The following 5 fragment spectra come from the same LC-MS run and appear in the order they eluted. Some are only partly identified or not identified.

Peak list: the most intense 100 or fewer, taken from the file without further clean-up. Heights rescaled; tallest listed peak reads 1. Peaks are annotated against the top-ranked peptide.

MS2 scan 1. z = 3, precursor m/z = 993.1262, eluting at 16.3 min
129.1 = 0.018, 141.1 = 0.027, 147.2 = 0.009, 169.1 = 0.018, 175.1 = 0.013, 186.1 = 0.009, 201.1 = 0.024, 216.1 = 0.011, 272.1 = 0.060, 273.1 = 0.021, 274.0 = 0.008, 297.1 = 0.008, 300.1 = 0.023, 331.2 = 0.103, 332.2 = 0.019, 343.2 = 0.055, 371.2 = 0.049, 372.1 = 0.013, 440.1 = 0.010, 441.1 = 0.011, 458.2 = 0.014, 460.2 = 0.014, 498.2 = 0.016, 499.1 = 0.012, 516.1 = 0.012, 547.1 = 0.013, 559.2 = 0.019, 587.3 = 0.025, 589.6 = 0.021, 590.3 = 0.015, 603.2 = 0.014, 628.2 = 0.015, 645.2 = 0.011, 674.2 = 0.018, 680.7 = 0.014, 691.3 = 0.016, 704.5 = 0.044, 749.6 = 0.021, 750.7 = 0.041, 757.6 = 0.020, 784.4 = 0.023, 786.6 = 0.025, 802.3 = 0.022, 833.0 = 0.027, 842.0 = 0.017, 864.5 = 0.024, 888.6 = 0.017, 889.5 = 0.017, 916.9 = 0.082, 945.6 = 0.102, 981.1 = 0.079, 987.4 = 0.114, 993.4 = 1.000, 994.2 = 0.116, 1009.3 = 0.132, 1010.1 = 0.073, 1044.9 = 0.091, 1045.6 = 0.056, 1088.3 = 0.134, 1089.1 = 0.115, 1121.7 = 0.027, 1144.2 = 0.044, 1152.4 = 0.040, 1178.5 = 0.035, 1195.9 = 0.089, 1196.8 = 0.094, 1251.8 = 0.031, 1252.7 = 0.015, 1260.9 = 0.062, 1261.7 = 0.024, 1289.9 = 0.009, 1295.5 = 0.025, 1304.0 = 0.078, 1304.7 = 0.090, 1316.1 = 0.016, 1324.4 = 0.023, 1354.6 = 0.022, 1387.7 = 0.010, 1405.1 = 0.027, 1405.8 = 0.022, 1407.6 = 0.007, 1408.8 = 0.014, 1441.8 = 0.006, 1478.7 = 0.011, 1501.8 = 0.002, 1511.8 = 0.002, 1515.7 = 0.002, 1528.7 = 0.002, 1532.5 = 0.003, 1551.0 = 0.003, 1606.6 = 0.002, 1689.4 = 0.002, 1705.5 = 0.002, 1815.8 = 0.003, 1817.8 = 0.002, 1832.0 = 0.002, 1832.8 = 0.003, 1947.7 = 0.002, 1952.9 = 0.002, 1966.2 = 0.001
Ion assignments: 147.2 (y1 +K), 331.2 (y3 +PS), 460.2 (y4 +E), 547.1 (y5 +S), 864.5 (y8 +GPY), 1121.7 (y10 +KE), 1178.5 (y11 +G), 1407.6 (y13 +TQ), 704.5 (y13^2), 1478.7 (y14 +A), 833.0 (y16^2 +N[+0.9840]A), 1832.8 (y18 +PA), 916.9 (y18^2), 945.6 (y19^2 +G), 981.1 (y20^2 +A), 1009.3 (y21^2 +G), 1044.9 (y22^2 +A), 1152.4 (y24^2 +QS), 1195.9 (y25^2 +S), 1260.9 (y26^2 +E), 1304.0 (y27^2 +S), 1405.1 (y29^2 +CV), 169.1 (b2 +AP), 272.1 (b3 +C), 371.2 (b4 +V), 186.1 (b4^2), 458.2 (b5 +S), 587.3 (b6 +E), 674.2 (b7 +S), 802.3 (b8 +Q), 889.5 (b9 +S), 750.7 (b17^2), 1324.4 (b28^2), 129.1 (y1-H2O), 216.1 (y2-H2O), 440.1 (b5-H2O), 784.4 (b8-H2O), 141.1 (a2), 559.2 (a6), 1088.3 (b12 or y23^2), 987.4 (p-H2O^3), 372.1 (b4+i)
Best candidate: APCVSESQSAGAGPAN[+0.9840]AATQGKEGPYSEPSK
How sure: 0.75
Also possible: APCVSESQSAGAGPANAATQ[+0.9840]GKEGPYSEPSK (confidence 0.15)
The site of the modification is ambiguous.
Protein's organism: Mus musculus

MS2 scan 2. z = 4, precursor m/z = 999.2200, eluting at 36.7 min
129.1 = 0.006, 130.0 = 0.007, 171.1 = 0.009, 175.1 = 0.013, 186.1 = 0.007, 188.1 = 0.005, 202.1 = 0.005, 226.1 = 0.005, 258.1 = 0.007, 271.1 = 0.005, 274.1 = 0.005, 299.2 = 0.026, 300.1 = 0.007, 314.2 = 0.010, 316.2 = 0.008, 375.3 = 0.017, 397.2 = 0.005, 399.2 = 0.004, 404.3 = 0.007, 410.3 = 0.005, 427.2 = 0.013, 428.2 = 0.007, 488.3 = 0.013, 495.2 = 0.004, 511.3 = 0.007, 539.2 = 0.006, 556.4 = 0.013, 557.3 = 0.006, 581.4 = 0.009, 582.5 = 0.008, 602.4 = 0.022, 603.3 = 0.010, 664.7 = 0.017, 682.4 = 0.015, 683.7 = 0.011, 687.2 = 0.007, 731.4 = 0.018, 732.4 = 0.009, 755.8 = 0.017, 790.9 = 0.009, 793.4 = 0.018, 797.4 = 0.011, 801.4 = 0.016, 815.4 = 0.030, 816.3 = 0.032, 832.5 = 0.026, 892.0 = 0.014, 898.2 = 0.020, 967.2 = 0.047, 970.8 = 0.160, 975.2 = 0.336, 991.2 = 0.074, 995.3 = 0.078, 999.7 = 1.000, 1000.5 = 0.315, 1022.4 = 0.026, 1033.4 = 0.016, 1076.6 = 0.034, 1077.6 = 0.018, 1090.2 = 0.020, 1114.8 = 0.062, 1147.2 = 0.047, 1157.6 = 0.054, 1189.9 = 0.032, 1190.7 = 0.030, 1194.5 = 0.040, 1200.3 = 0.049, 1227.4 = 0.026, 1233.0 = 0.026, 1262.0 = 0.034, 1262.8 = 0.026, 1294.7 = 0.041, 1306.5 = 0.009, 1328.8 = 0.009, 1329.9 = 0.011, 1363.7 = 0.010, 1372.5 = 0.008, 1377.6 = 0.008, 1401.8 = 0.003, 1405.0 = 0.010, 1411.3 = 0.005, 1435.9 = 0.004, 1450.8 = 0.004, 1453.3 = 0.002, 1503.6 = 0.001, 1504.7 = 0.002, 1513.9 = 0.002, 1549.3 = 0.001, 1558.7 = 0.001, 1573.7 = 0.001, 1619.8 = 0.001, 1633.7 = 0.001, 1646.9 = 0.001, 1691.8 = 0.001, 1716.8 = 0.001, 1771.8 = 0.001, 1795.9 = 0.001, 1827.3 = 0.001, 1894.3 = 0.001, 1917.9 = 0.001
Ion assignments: 175.1 (y1 +R), 375.3 (y3 +TV), 488.3 (y4 +L), 602.4 (y5 +N), 731.4 (y6 +E), 1076.6 (y9 +EDT), 1194.5 (y21^2), 1147.2 (y31^3), 1189.9 (y32^3 +E), 1294.7 (y35^3 +GQQ), 171.1 (b2 +IG), 299.2 (b3 +Q), 427.2 (b4 +Q), 556.4 (b5 +E), 815.4 (y7-NH3), 1200.3 (y33-H3PO4^3), 1262.0 (y35-H3PO4^3), 1363.7 (b13-H2O), 557.3 (b5+i), 603.3 (y5+i), 732.4 (y6+i), 1077.6 (y9+i)
Best candidate: IGQQEGDAISERPKPGEKVEELS[+79.9663]SGTDEDTENLTVR
How sure: 0.25
Also possible: IGQQEGDAISERPKPGEKVEELSS[+79.9663]GTDEDTENLTVR (confidence 0.25); IGQQEGDAISERPKPGEKVEELSSGT[+79.9663]DEDTENLTVR (confidence 0.20); IGQQEGDAIS[+79.9663]ERPKPGEKVEELSSGTDEDTENLTVR (confidence 0.10)
The site of the modification is ambiguous.
Protein's organism: Mus musculus

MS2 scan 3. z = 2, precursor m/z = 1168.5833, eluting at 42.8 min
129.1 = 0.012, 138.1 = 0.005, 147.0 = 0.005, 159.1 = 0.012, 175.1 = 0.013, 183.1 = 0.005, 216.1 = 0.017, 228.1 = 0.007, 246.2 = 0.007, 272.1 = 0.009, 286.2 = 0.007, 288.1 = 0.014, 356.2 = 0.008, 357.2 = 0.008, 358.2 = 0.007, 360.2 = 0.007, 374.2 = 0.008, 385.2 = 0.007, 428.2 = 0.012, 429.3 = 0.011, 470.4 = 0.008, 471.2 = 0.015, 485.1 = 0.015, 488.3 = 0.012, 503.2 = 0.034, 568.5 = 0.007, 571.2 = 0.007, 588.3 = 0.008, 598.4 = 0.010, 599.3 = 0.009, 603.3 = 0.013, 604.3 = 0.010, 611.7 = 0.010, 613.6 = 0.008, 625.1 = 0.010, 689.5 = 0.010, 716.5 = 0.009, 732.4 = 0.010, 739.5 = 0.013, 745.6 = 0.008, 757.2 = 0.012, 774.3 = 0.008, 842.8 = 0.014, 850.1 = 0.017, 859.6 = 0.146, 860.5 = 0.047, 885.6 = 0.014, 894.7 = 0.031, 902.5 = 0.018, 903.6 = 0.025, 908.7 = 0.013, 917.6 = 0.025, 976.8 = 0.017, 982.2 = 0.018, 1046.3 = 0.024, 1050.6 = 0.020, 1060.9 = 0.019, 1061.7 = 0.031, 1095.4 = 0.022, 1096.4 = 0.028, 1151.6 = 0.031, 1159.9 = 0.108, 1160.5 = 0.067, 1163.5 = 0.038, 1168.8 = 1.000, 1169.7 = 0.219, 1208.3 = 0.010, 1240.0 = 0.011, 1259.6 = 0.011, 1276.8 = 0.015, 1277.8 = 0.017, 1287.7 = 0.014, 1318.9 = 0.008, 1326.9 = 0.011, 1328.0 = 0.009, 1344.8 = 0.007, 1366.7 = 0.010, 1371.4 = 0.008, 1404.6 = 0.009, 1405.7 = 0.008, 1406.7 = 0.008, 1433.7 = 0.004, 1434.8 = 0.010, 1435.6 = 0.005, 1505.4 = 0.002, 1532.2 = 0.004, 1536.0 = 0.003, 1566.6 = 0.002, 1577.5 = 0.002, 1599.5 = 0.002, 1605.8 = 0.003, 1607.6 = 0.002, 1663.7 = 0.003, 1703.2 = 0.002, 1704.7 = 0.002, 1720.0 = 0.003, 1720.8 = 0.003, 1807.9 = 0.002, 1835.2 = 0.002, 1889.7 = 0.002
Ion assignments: 147.0 (y1 +K), 246.2 (y2 +V), 360.2 (y3 +N), 488.3 (y4 +Q), 603.3 (y5 +D), 903.6 (y8 +GN[+0.9840]K), 1050.6 (y9 +F), 1277.8 (y11 +LN), 917.6 (y15^2), 982.2 (y16^2 +E), 216.1 (b2 +SQ), 374.2 (b4 +SA), 503.2 (b5 +E), 1433.7 (b12), 1605.8 (b14 +GN[+0.9840]), 1046.3 (b18^2), 129.1 (y1-H2O), 228.1 (y2-H2O), 470.4 (y4-H2O), 471.2 (y4-NH3), 885.6 (y8-H2O), 1259.6 (y11-H2O), 908.7 (y15-H2O^2), 286.2 (b3-NH3), 356.2 (b4-H2O), 485.1 (b5-H2O), 598.4 (b6-H2O), 588.3 (a6), 774.3 (a7), 1159.9 (p-H2O^2), 1160.5 (p-NH3^2), 159.1 (imm(W))
Best candidate: SQSAEIWEKLNFGN[+0.9840]KDQNVK
How sure: 0.40
Also possible: SQSAEIWEKLN[+0.9840]FGNKDQNVK (confidence 0.20)
The site of the modification is ambiguous.

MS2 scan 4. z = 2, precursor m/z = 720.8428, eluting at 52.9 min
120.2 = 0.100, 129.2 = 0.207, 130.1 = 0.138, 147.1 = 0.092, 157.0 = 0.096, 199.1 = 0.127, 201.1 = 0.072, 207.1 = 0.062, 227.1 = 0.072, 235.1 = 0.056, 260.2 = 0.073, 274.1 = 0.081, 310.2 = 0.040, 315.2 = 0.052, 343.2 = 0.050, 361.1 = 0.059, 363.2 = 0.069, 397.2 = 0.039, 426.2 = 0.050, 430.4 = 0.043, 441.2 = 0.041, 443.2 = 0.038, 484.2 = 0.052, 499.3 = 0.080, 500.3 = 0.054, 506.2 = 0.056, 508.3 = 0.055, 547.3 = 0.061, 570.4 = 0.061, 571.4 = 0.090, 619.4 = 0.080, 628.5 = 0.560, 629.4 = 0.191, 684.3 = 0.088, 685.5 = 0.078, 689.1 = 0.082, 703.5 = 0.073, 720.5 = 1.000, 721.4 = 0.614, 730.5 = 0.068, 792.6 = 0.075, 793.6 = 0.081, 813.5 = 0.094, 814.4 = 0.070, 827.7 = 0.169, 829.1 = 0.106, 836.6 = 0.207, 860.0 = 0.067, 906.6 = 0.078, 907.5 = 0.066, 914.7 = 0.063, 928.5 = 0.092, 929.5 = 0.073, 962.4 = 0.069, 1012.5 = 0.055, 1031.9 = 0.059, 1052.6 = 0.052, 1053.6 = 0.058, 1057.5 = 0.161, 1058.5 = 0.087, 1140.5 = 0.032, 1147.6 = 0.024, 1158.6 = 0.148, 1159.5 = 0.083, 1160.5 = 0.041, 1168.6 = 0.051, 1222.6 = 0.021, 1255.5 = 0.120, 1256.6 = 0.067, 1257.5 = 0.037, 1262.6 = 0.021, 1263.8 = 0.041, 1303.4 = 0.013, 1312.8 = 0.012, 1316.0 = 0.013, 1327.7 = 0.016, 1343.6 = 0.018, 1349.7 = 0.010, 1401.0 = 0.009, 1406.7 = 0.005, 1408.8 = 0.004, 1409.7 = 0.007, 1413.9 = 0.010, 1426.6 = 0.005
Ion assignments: 147.1 (y1 +K), 484.2 (y4 +CFS), 571.4 (y5 +S), 684.3 (y6 +L), 813.5 (y7 +E), 928.5 (y8 +D), 1057.5 (y9 +E), 1158.6 (y10 +T), 1255.5 (y11 +P), 628.5 (y11^2), 129.2 (y1-H2O), 363.2 (y3-H2O), 1140.5 (y10-H2O), 120.2 (imm(F)), 1058.5 (y9+i), 1159.5 (y10+i), 1256.6 (y11+i)
Best candidate: LAPTEDELSCFSK with an M+1 precursor
How sure: 0.99
Protein's organism: Mus musculus

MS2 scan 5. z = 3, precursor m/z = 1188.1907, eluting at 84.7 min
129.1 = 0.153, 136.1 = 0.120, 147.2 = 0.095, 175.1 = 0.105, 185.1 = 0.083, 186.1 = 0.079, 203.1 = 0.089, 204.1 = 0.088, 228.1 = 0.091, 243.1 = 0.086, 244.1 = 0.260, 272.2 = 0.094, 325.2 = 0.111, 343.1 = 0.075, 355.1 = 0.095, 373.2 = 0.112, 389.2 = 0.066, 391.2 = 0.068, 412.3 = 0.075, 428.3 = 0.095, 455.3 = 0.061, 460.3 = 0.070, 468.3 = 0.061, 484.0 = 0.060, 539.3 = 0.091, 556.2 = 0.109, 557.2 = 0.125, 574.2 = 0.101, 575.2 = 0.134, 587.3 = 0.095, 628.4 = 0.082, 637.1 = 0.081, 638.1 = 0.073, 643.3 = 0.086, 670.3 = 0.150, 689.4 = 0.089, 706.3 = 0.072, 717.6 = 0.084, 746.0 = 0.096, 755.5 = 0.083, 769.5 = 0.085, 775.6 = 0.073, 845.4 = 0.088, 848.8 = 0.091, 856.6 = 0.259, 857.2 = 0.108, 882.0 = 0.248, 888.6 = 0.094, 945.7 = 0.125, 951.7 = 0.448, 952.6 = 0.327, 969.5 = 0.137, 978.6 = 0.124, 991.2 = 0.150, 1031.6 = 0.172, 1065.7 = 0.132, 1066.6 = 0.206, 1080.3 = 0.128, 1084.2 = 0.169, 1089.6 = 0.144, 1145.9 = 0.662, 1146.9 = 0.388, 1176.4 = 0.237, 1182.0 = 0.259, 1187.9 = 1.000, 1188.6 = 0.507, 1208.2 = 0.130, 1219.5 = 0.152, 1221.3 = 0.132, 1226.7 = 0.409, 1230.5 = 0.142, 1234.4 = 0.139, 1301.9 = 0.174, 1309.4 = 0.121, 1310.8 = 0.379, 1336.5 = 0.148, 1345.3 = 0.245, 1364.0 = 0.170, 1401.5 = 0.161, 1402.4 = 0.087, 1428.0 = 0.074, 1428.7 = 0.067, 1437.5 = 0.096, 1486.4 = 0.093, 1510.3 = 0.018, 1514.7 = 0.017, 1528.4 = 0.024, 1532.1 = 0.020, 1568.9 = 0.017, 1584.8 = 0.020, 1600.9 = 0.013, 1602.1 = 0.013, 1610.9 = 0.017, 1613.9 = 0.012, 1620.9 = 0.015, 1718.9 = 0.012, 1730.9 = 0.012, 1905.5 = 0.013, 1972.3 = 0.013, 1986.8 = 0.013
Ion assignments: 147.2 (y1 +K), 428.3 (y4 +HSG), 557.2 (y5 +E), 670.3 (y6 +L), 769.5 (y7 +V), 969.5 (y9 +AE), 1084.2 (y10 +D), 1401.5 (y13 +TDT), 882.0 (y16^2 +DFV), 945.7 (y17^2 +K), 1226.7 (y21^2), 1310.8 (y23^2 +PA), 1486.4 (y26^2 +PSS[+79.9663]), 991.2 (y26^3), 203.1 (b2 +TT), 391.2 (b4 +ST), 689.4 (b7 +SNP), 1345.3 (y24-H3PO4^2), 185.1 (b2-H2O), 272.2 (b3-H2O), 373.2 (b4-H2O), 574.2 (b6-H2O), 575.2 (b6-NH3), 845.4 (b9-H3PO4), 175.1 (a2), 1437.5 (y25^2 or y26-H3PO4^2), 1182.0 (p-H2O^3), 136.1 (imm(Y)), 1402.4 (y13+i)
Best candidate: TTSTSNPSS[+79.9663]PAPDWYKDFVTDTDAEVLEHSGK
How sure: 0.90
Also possible: TTSTSNPS[+79.9663]SPAPDWYKDFVTDTDAEVLEHSGK (confidence 0.05)
The site of the modification is ambiguous.
Protein's organism: Mus musculus

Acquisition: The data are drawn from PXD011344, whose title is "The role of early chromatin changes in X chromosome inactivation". Sample: Mus musculus. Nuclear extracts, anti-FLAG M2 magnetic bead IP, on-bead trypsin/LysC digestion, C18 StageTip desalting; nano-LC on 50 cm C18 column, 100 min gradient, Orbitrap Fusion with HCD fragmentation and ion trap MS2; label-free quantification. Protease used: trypsin. Acquisition: HCD on Orbitrap Fusion. MS2 resolution: low (0.5 m/z tolerance).